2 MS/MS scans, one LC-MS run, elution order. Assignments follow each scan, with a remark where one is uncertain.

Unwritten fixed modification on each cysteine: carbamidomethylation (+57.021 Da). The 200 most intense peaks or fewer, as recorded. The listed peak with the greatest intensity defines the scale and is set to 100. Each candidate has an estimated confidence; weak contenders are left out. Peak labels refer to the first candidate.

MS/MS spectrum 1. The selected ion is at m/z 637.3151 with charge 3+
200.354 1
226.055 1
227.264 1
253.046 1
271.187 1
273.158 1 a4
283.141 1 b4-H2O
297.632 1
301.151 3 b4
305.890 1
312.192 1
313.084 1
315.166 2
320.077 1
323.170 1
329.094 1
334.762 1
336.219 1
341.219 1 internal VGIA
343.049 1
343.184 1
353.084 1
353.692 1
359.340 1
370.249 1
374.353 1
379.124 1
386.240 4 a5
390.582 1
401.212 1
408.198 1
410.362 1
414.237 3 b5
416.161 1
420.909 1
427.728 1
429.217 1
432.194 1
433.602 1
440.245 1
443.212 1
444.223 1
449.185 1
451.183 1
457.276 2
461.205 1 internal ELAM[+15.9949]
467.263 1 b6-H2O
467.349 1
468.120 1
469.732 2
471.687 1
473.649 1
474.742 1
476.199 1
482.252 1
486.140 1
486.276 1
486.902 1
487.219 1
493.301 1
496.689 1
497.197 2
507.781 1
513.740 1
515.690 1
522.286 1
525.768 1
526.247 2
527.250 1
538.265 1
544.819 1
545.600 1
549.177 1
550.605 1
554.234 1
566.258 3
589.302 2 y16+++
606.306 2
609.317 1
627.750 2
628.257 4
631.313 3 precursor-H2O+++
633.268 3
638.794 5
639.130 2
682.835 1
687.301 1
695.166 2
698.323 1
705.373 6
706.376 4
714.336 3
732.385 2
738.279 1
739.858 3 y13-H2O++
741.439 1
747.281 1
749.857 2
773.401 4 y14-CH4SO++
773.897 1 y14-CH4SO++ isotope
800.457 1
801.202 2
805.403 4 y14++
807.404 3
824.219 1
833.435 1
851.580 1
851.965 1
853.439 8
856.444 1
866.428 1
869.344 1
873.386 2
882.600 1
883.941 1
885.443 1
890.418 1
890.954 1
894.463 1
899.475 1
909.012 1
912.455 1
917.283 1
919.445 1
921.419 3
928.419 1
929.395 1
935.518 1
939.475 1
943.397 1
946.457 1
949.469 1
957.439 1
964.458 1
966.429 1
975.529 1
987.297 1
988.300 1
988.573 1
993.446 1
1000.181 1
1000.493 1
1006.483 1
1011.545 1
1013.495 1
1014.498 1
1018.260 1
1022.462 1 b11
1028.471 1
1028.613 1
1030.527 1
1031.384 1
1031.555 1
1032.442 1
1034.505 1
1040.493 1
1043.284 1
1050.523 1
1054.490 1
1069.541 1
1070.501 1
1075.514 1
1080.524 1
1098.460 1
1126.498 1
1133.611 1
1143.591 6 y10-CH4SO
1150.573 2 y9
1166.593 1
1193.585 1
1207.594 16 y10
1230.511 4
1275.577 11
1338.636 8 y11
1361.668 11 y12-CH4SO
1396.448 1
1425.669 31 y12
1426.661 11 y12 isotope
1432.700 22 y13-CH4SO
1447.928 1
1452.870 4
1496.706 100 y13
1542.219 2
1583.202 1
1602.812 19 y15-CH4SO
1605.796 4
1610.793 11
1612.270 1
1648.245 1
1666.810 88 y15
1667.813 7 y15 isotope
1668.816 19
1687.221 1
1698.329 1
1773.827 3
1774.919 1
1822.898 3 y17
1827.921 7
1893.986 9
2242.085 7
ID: SGVGIASMGVM[+31.9898]RPELAM[+15.9949]R
Confidence: 80%
Next best: -

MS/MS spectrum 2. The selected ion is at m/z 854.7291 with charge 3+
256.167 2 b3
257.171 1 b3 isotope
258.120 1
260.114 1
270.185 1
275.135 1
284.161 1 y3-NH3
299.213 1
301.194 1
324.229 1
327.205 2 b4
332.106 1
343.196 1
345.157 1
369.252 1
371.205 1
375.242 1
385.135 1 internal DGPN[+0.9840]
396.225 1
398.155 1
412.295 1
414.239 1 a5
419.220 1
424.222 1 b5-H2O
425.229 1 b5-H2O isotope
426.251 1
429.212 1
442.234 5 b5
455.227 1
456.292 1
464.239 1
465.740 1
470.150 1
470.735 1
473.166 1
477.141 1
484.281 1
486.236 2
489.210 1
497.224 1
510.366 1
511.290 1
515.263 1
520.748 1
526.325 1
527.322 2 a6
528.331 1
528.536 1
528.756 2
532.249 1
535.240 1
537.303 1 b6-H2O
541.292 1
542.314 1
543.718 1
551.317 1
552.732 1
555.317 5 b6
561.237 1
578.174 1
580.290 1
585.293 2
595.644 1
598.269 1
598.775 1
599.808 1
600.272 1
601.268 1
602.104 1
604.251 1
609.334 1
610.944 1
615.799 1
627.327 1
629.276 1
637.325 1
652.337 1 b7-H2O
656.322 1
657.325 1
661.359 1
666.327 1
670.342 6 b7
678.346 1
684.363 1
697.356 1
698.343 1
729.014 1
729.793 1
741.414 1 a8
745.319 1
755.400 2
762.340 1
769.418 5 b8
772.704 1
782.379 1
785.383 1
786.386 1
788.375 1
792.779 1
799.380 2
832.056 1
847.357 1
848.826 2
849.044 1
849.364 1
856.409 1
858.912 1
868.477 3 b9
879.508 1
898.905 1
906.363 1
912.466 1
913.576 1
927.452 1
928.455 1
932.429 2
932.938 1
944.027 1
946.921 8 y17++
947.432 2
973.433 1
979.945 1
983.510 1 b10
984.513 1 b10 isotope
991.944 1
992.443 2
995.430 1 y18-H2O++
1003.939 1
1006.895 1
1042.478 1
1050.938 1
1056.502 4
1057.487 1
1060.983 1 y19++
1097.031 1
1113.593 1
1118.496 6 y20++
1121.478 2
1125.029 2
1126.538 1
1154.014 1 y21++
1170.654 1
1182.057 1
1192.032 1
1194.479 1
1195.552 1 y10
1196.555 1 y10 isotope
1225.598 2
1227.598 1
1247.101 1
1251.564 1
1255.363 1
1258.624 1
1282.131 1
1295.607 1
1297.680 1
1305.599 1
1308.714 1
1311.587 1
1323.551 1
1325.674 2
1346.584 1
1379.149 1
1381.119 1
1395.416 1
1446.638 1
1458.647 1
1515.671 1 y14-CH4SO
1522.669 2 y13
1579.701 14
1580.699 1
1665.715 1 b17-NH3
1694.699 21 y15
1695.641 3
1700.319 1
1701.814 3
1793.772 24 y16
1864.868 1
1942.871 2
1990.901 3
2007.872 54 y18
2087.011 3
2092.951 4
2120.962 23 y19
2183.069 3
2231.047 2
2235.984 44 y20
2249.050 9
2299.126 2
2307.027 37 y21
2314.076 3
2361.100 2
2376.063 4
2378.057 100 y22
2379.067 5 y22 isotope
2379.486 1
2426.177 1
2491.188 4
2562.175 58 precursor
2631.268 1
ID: AIAADIDVVDGPN[+0.9840]DEGEM[+15.9949]FERPGK
Confidence: 45%
Next best: AIAADIDVVDGPN[+0.9840]DEGEMFERP[+15.9949]GK [30%]

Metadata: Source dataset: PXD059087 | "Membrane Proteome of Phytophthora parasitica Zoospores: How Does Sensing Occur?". Biological source: Phytophthora nicotianae. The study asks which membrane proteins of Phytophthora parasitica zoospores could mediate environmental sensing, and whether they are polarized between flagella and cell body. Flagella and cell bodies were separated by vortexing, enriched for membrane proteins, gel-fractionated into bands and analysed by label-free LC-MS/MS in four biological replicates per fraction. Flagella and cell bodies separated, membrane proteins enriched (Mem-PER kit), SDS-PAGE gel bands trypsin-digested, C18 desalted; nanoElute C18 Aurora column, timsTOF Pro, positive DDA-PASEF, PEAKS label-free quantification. Protein cleavage by trypsin. Acquired on timsTOF Pro.